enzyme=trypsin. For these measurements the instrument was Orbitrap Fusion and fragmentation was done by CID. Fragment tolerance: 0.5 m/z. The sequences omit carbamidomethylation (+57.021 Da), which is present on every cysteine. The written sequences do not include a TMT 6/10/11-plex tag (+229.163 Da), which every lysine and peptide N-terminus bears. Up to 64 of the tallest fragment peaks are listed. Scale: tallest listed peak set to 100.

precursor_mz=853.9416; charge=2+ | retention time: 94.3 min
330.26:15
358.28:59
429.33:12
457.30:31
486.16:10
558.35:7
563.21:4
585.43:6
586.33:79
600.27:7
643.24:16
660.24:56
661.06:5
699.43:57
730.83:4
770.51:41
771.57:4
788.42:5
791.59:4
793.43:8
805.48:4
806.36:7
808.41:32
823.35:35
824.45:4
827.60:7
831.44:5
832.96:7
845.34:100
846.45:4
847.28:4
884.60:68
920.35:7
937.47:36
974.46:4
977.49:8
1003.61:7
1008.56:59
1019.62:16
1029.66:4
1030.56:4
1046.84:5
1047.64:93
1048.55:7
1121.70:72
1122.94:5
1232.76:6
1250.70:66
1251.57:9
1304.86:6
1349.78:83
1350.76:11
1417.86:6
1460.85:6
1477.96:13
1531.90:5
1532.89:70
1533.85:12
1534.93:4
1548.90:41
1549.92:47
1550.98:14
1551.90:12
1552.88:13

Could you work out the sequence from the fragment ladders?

The neutral mass is 1705.869 Da for the 2+ precursor at m/z 853.9416.

y ladder from the C-terminus, baseline water + proton = 19.018:
y ion 563.21: +544.19 = residues left unassigned
y ion 660.24: +97.03 = P
y ion 823.35: +163.11 = Y
y ion 937.47: +114.12 = N
y ion 1008.56: +71.09 = A
y ion 1121.70: +113.14 = L/I
y ion 1250.70: +129.00 = E
y ion 1349.78: +99.08 = V
From the last y ion to the whole peptide (MH+): 357.10 = Q with the terminal +229.16

b series, reading in from the N-terminus, initial value a proton (1.007):
b1 358.28: +357.27 = Q with the terminal +229.16
b2 457.30: +99.02 = V
b3 586.33: +129.03 = E
b4 699.43: +113.10 = L/I
b5 770.51: +71.08 = A
b6 884.60: +114.09 = N
b7 1047.64: +163.04 = Y
b9 1304.86: +257.22 = possibly A + W, or C(+57.02) + P, or E + Q, or R + T
b10 1417.86: +113.00 = L/I
b11 1532.89: +115.03 = D
Interval from the last b ion to the full peptide (MH+ less H2O): 155.98 = R

Given the precursor mass, the b ion at 1304.86 and the y ion at 563.21 break bonds that are 160.19 apart: C(+57.02)

So the match is QVELANYPCIDR, and its mass works out to 1705.866 Da. These steps cannot tell L from I.

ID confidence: confident, 99%
Interpreted peaks:
- 330.26: a1
- 358.28: b1
- 429.33: a2
- 457.30: b2
- 558.35: a3
- 563.21: y4
- 586.33: b3
- 643.24: y5-NH3
- 660.24: y5
- 661.06: y5 M+1
- 699.43: b4
- 770.51: b5
- 771.57: b5 M+1
- 805.48: y6-H2O
- 806.36: y6-NH3
- 823.35: y6
- 824.45: y6 M+1
- 845.34: p-H2O^2+
- 884.60: b6
- 920.35: y7-NH3
- 937.47: y7
- 1008.56: y8
- 1019.62: a7
- 1029.66: b7-H2O
- 1030.56: b7-NH3
- 1047.64: b7
- 1048.55: b7 M+1
- 1121.70: y9
- 1232.76: y10-H2O
- 1250.70: y10
- 1251.57: y10 M+1
- 1304.86: b9
- 1349.78: y11
- 1350.76: y11 M+1
- 1417.86: b10
- 1532.89: b11
- 1533.85: b11 M+1